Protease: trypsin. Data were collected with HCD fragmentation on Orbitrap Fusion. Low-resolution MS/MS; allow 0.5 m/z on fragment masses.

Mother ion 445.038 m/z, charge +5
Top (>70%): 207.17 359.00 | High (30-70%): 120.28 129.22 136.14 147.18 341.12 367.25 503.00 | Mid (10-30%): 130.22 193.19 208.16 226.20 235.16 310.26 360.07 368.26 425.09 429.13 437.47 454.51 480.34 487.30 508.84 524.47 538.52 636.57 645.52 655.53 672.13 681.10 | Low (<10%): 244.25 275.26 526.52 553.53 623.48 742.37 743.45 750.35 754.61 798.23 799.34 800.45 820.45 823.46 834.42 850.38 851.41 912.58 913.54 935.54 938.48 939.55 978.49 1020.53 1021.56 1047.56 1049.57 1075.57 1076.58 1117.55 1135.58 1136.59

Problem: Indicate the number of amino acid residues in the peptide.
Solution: 20 amino acid residues.

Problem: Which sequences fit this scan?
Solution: SFPKDDASKPVHLTAFLGYK
How sure: 99%
Other possibilities: none

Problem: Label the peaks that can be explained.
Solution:
m/z 120.28: imm F
m/z 129.22: y1-H2O
m/z 136.14: imm Y
m/z 147.18: y1
m/z 207.17: a2
m/z 235.16: b2
m/z 310.26: y2
m/z 359.00: b10 3+
m/z 367.25: y3
m/z 368.26: y3 isotope
m/z 437.47: b12 3+
m/z 480.34: y4
m/z 508.84: b14 3+
m/z 623.48: y11 2+
m/z 655.53: b12 2+
m/z 798.23: b15 2+
m/z 799.34: y7
m/z 800.45: y7 isotope
m/z 912.58: y8
m/z 913.54: y8 isotope

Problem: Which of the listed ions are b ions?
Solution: b2, b10, b12, b14 and b15.

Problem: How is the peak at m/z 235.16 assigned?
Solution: m/z 235.16 is due to b2, that is, the first 2 residues (SF), charge 1+.

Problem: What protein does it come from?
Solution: Large ribosomal subunit protein uL3 (Rpl3, P27659), residues 31 to 50.